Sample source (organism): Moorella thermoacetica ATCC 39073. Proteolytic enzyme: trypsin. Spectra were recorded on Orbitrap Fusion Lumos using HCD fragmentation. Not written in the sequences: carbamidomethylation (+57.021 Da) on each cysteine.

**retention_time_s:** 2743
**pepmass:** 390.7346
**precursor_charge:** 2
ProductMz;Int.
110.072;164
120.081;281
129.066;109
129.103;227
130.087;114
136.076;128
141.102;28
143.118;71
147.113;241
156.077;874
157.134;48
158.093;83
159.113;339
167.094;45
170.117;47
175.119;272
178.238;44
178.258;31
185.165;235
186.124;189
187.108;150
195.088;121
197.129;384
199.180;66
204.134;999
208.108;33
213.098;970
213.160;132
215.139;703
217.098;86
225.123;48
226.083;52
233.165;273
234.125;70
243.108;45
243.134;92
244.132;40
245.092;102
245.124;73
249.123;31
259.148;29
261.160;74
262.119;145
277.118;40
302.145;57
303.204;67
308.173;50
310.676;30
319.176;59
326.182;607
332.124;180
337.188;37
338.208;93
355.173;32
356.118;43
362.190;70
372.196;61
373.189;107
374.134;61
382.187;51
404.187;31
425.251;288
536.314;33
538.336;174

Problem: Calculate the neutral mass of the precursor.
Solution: In daltons, 779.455, from (m/z − 1.00728) × 2.

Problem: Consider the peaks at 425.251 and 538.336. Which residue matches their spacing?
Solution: Between the peaks lies a gap of 113.085, matching leucine or isoleucine (L/I), for which the residue mass is 113.084.

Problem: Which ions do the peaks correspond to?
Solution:
m/z 156.077: y1
m/z 213.098: y2
m/z 326.182: y3
m/z 425.251: y4
m/z 538.336: y5
m/z 243.134: b2
m/z 195.088: y2-H2O
m/z 308.173: y3-H2O
m/z 225.123: b2-H2O
m/z 338.208: b3-H2O
m/z 215.139: a2
m/z 110.072: H immonium

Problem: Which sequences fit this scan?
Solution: EILVIGH [98%]